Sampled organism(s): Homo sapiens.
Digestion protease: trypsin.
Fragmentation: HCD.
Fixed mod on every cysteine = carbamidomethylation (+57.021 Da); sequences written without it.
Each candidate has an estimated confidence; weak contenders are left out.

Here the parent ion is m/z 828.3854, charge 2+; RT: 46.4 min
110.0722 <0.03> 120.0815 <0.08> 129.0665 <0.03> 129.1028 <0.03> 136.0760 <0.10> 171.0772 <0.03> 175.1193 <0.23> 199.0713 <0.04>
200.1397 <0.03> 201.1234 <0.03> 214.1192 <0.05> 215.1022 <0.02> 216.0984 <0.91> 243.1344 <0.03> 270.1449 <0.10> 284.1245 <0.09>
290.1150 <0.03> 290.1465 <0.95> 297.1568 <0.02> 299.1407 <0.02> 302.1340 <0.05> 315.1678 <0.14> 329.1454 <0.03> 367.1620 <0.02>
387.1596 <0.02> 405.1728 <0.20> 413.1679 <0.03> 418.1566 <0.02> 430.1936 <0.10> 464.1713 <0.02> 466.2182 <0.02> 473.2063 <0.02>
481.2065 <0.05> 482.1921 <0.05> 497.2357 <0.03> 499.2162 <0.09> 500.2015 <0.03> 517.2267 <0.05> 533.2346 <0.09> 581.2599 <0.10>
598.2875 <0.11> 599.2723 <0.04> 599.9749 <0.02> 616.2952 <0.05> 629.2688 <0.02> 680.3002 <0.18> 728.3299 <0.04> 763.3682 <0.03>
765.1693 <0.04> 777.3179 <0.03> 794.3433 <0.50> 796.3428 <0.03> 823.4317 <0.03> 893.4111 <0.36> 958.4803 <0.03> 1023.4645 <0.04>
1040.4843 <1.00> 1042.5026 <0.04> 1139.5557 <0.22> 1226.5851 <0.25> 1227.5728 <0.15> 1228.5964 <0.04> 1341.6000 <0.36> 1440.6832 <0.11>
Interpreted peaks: {"175.12": "y1 +R", "290.15": "y2 +D", "405.17": "y3 +N(+0.98)", "533.23": "y4 +Q", "680.30": "y5 +F", "794.34": "y6 +N", "893.41": "y7 +V", "1040.48": "y8 +F", "1139.56": "y9 +V", "1226.59": "y10 +S", "1341.60": "y11 +D", "1440.68": "y12 +V", "216.10": "b2 +TN", "315.17": "b3 +V", "430.19": "b4 +D", "517.23": "b5 +S", "616.30": "b6 +V", "763.37": "b7 +F", "387.16": "y3-H2O", "777.32": "y6-NH3", "1023.46": "y8-NH3", "199.07": "b2-NH3", "297.16": "b3-H2O", "413.17": "b4-NH3", "499.22": "b5-H2O", "500.20": "b5-NH3", "598.29": "b6-H2O", "599.27": "b6-NH3", "214.12": "int(NV)", "215.10": "int(VD)", "284.12": "int(VDS-H2O)", "302.13": "int(VDS)", "329.15": "int(NVD)", "120.08": "immonium F"}
Leading candidate: TNVDSVFVNFQN(+0.98)DR
Estimated confidence: 99%
Not ruled out: none
Molecular formula: C71H106N20O26; Calculated monoisotopic mass: 1654.7587 Da; Precursor mass error: -1.5 ppm; Cleavages seen: 12 of 13; Protein's organism: Homo sapiens; Measured neutral mass: 1654.756 Da; Order taken from the database: T1-N2